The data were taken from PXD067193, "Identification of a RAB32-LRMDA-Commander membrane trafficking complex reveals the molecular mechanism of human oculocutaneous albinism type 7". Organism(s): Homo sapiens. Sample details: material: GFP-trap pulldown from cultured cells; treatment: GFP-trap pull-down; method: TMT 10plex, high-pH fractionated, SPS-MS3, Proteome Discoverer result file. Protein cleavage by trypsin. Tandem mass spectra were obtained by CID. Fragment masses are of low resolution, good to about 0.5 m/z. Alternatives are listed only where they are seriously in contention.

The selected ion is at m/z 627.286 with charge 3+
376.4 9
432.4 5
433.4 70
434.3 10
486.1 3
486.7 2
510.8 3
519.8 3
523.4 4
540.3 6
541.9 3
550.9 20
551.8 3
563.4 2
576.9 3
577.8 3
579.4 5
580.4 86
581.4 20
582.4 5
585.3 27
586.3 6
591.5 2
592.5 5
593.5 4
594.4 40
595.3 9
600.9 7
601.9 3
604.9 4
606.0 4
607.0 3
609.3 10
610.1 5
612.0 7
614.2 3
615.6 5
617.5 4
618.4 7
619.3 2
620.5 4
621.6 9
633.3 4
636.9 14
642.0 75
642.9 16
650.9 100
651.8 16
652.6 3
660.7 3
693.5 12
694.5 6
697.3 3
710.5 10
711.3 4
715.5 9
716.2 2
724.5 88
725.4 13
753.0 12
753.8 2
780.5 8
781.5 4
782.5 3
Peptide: FDC[Carbamidomethyl]HHC[Carbamidomethyl]NESLFGK[TMT6plex] (confidence 0.99)
Molecular formula: C78[13C]4H119N22[15N]O24S2
Theoretical neutral mass: 1878.8344 Da
Intensity explained: 72%
Bonds covered: 6 of 12
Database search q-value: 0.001
Protein: Four and a half LIM domains protein 2 (FHL2, Q14192)
Residues: 5-17
Observed mass: 1878.836 Da
Fragment annotation: 376.4 y1 | 433.4 y2 | 580.4 y3 | 693.5 y4 | 780.5 y5 | 697.3 b5 | 550.9 b8 2+ | 594.4 b9 2+ | 650.9 b10 2+ | 724.5 b11 2+ | 753.0 b12 2+ | 585.3 b9-H2O 2+ | 642.0 b10-H2O 2+ | 715.5 b11-H2O 2+ | 621.6 parent-H2O 3+ | 434.3 y2 iso1 | 581.4 y3 iso1 | 694.5 y4 iso1 | 781.5 y5 iso1